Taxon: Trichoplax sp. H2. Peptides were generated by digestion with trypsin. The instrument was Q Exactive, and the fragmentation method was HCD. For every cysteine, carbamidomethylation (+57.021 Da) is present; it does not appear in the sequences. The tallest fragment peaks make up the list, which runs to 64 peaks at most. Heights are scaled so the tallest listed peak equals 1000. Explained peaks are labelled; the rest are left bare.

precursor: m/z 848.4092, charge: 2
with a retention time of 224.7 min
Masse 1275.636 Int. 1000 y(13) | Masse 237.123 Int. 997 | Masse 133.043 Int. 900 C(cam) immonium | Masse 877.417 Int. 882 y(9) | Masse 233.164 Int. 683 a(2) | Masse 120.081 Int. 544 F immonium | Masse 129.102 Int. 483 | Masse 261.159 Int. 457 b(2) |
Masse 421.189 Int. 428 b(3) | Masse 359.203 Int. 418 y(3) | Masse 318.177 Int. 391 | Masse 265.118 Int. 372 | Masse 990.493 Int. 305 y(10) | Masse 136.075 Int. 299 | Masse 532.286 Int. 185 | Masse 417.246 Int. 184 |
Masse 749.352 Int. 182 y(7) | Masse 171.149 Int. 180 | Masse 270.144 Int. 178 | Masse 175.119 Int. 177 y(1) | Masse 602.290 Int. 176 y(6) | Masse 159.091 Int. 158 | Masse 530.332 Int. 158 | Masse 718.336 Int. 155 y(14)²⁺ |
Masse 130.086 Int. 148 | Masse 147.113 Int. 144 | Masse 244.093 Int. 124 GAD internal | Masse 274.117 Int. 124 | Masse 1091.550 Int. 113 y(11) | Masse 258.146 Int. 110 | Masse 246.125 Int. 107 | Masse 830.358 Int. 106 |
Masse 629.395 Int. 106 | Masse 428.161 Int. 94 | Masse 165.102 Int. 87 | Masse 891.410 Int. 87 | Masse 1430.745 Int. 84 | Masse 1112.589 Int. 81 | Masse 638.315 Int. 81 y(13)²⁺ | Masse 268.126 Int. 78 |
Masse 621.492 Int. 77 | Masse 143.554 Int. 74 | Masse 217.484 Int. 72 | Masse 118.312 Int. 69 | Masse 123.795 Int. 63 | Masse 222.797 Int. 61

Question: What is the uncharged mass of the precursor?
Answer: Neutral mass: 1694.804 Da; formula: (m/z − 1.00728) × 2.

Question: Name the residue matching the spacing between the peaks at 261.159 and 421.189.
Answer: That is a gap of 160.030, so it matches cysteine (C) with carbamidomethylation (residue mass 160.031).

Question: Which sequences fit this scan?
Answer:
  IFCPSTIGAFGADSPR: very high, 99%
Probable co-eluting peptide: TYSWDNAQVVLVGNK/2 at m/z 847.43, with y(1) (147.11); b(2) (265.12); y(3) (318.18); y(4) (417.25); y(5) (530.33); y(6) (629.40)